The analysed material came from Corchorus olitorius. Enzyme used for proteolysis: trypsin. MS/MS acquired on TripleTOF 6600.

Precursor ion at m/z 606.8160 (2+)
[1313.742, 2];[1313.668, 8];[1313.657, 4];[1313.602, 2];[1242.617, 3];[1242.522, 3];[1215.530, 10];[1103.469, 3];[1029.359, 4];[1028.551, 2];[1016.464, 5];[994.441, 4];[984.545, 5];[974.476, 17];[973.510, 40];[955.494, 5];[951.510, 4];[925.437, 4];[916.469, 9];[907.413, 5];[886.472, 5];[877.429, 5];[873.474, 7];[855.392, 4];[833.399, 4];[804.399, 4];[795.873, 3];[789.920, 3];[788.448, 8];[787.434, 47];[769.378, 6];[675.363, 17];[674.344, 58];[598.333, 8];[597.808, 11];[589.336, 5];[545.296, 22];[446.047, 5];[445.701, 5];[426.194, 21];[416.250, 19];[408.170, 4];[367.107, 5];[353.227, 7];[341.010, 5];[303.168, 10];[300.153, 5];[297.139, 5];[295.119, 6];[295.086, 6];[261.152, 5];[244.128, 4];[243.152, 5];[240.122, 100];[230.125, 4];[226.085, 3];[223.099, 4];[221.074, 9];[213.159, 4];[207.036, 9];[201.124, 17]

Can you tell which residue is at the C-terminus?
It is arginine (R).

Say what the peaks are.
ion	m/z
y2 +QR	303.168
y3 +L	416.250
y4 +E	545.296
y5 +E	674.344
y6 +L	787.434
y7 +E	916.469
y8 +G	973.510
b4	426.194
y8-H2O	955.494
b2-NH3	223.099
b4-H2O	408.170
parent-H2O^2+	597.808
internal GEL	300.153
y6 13C	788.448

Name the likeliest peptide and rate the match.
  [-17.0265]-QKGELEELQR - 0.99

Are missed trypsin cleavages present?
The number of missed sites is 1: after K2.